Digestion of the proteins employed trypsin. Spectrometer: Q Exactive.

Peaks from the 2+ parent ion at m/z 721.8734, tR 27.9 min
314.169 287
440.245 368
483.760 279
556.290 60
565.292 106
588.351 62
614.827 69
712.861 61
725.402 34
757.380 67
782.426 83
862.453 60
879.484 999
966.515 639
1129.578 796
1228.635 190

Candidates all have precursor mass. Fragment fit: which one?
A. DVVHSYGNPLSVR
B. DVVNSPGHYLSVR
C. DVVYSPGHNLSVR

C

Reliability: very high
Ions assigned: 314.169 (b3+); 440.245 (y8++); 483.760 (y9++); 556.290 (y10-H2O++); 565.292 (y10++); 588.351 (y5+); 614.827 (y11++); 712.861 (prec-H2O++); 725.402 (y6+); 782.426 (y7+); 862.453 (y8-NH3+); 879.484 (y8+); 966.515 (y9+); 1129.578 (y10+); 1228.635 (y11+)